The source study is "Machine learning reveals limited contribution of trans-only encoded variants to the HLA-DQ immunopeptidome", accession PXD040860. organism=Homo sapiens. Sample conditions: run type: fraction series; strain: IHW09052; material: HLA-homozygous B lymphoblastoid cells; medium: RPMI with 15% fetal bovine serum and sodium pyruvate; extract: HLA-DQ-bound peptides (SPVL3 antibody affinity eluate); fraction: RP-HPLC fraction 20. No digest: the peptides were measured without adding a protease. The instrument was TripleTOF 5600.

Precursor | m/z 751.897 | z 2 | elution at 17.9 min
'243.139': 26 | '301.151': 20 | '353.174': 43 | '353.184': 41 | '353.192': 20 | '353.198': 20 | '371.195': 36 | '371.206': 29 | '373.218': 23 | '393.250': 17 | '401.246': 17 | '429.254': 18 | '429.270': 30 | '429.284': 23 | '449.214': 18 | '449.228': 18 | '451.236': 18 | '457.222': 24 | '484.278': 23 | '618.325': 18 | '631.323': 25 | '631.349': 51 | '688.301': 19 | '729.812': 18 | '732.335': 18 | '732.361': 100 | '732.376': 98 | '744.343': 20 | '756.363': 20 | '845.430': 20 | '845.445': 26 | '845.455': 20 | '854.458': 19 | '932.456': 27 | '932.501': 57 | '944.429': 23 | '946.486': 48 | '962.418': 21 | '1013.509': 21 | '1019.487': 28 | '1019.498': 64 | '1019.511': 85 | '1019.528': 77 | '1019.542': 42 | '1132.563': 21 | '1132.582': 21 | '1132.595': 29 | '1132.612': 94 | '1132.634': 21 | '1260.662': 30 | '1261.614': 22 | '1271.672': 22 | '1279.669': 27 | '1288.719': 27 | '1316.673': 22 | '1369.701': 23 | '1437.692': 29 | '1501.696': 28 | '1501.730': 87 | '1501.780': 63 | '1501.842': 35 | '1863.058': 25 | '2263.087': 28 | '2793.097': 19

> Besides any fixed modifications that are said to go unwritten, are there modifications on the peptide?
No, nothing to report.

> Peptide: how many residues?
A total of 14 residues.

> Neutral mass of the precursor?
With 1.00728 as the proton mass, (m/z − 1.00728) × 2 = 1501.779 Da.

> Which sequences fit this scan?
EIQLSSITSSRNPA
Certainty: 99%

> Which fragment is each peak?
mz,ion
301.151,y3
353.184,b3-H2O
371.195,b3
484.278,b4
631.323,y6
732.361,y7
845.445,y8
854.458,b8-H2O
1019.511,y10
1132.595,y11
1260.662,y12
1316.673,b12